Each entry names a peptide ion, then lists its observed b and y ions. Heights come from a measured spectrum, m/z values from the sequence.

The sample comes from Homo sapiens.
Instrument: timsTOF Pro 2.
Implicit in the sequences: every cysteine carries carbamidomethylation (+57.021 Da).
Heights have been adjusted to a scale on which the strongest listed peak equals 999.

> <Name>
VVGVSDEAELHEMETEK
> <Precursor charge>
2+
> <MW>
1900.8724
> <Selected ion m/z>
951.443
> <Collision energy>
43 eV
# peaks
- 355.234 | 431 "b4"
- 637.286 | 744 "y5"
- 903.388 | 568 "y7"
- 1145.514 | 999 "y9"
- 1216.551 | 255 "y10"
END

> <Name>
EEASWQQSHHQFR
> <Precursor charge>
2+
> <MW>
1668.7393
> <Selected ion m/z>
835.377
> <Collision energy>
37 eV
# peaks
- 322.187 | 999 "y2"
- 417.162 | 333 "b4"
- 450.246 | 608 "y3"
- 587.305 | 883 "y4"
- 603.241 | 608 "b5"
- 724.364 | 579 "y5"
- 731.299 | 492 "b6"
- 811.396 | 304 "y6"
- 939.454 | 608 "y7"
- 1067.513 | 550 "y8"
- 1220.508 | 159 "b10"
END

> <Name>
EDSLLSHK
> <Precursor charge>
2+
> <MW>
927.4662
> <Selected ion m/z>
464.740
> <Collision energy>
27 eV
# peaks
- 245.077 | 207 "b2"
- 284.172 | 274 "y2"
- 332.109 | 256 "b3"
- 371.204 | 463 "y3"
- 445.193 | 201 "b4"
- 484.288 | 999 "y4"
- 597.372 | 165 "y5"
- 645.309 | 61 "b6"
- 684.404 | 908 "y6"
- 782.368 | 171 "b7"
- 799.431 | 201 "y7"
END

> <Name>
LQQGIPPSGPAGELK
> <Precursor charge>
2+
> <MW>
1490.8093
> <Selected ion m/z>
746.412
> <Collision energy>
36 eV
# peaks
- 370.208 | 442 "b3"
- 427.230 | 884 "b4"
- 540.314 | 360 "b5"
- 758.404 | 328 "y8"
- 952.510 | 999 "y10"
END

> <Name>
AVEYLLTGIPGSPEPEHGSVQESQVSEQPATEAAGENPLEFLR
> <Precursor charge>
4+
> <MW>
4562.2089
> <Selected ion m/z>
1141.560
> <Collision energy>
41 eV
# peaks
- 435.271 | 256 "y3"
- 463.219 | 627 "b4"
- 576.303 | 790 "b5"
- 689.387 | 232 "b6"
- 774.451 | 929 "y6"
- 790.435 | 302 "b7"
- 807.910 | 999 "y15(2+)"
- 847.456 | 488 "b8"
- 888.494 | 581 "y7"
- 960.540 | 534 "b9"
- 1074.558 | 488 "y9"
END

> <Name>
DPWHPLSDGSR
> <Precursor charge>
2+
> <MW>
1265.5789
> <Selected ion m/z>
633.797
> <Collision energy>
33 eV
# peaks
- 213.087 | 58 "b2"
- 319.172 | 504 "y3"
- 399.166 | 141 "b3"
- 434.199 | 104 "y4"
- 521.231 | 114 "y5"
- 536.225 | 497 "b4"
- 633.278 | 109 "b5"
- 634.315 | 187 "y6"
- 731.368 | 999 "y7"
- 833.394 | 27 "b7"
- 868.427 | 170 "y8"
- 948.421 | 58 "b8"
- 1054.506 | 27 "y9"
END

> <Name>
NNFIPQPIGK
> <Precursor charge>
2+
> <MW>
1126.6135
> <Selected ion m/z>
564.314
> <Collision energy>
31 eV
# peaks
- 204.134 | 145 "y2"
- 229.093 | 319 "b2"
- 376.162 | 565 "b3"
- 414.271 | 731 "y4"
- 489.246 | 282 "b4"
- 542.330 | 188 "y5"
- 586.298 | 188 "b5"
- 639.382 | 999 "y6"
- 752.466 | 434 "y7"
- 811.410 | 427 "b7"
- 899.535 | 442 "y8"
- 924.494 | 420 "b8"
- 981.515 | 181 "b9"
END

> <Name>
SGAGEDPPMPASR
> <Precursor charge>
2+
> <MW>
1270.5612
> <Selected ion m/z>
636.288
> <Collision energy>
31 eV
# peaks
- 216.098 | 168 "b3"
- 262.151 | 115 "y2"
- 273.119 | 100 "b4"
- 333.188 | 58 "y3"
- 402.162 | 170 "b5"
- 430.241 | 310 "y4"
- 517.189 | 288 "b6"
- 561.281 | 168 "y5"
- 614.242 | 30 "b7"
- 658.334 | 165 "y6"
- 711.294 | 55 "b8"
- 755.387 | 999 "y7"
- 842.335 | 60 "b9"
- 870.414 | 218 "y8"
- 939.388 | 108 "b10"
- 999.456 | 103 "y9"
- 1056.478 | 128 "y10"
END

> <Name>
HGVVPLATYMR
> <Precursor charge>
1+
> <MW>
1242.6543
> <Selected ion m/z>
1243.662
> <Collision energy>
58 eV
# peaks
- 294.156 | 999 "b3"
- 393.224 | 614 "b4"
- 469.223 | 485 "y3"
- 570.270 | 314 "y4"
- 603.361 | 143 "b6"
- 641.308 | 371 "y5"
- 674.398 | 457 "b7"
- 851.444 | 714 "y7"
- 938.509 | 557 "b9"
END

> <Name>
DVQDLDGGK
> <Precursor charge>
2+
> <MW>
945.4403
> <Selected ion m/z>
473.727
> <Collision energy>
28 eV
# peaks
- 204.134 | 225 "y2"
- 215.103 | 110 "b2"
- 261.156 | 225 "y3"
- 343.161 | 221 "b3"
- 376.183 | 455 "y4"
- 458.188 | 203 "b4"
- 489.267 | 221 "y5"
- 604.294 | 999 "y6"
- 732.352 | 752 "y7"
- 743.321 | 124 "b7"
END